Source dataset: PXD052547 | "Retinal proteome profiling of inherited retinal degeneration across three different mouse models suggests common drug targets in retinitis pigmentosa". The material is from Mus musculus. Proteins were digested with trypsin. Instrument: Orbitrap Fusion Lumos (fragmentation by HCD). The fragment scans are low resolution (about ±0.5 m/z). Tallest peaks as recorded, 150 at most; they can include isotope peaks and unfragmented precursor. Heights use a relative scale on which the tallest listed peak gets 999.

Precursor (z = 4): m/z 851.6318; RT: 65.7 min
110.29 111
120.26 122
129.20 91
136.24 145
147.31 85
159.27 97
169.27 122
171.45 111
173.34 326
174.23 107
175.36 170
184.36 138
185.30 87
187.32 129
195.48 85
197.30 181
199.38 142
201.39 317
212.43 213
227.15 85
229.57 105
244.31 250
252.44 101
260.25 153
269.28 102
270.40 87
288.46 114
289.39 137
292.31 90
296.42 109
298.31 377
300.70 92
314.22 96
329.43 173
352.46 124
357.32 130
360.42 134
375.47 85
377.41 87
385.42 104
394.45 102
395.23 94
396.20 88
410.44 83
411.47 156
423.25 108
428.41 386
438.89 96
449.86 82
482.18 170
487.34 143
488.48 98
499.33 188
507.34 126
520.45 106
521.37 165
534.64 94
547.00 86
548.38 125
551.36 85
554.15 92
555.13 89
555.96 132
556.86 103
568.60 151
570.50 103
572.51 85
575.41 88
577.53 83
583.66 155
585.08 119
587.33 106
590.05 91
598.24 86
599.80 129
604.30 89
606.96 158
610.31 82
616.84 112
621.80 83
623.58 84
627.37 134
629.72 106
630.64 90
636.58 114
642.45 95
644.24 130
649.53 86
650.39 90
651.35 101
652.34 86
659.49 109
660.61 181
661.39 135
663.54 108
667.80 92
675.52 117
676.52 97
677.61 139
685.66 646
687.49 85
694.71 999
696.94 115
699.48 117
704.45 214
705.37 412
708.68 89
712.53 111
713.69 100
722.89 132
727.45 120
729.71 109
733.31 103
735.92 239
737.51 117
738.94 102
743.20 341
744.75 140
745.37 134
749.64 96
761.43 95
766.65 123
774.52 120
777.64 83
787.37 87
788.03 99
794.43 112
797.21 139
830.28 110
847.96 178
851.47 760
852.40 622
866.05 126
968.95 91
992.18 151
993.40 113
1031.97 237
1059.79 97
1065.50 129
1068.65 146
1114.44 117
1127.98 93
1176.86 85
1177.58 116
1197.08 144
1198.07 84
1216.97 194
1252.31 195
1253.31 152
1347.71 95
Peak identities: 110.29 = imm. H, 120.26 = imm. F, 136.24 = imm. Y, 175.36 = y1, 212.43 = b2, 428.41 = b4, 499.33 = b5, 548.38 = y4, 659.49 = b6, 685.66 = y11^2+, 787.37 = b7, 1177.58 = b10, 1252.31 = y20^2+
Top hit: NPTDAC(cam)QLNYDMHNPFDIC(cam)AASYRPIYR isolated at M+1 [low, 40%] or NPTDAC(cam)QLNYDMHN(deam)PFDIC(cam)AASYRPIYR [very low, 15%] or NPTDAC(cam)Q(deam)LNYDMHNPFDIC(cam)AASYRPIYR [very low, 10%] or NPTDAC(cam)QLN(deam)YDMHNPFDIC(cam)AASYRPIYR [very low, 5%]
Neutral mass: 3402.498 Da (M+1 peak)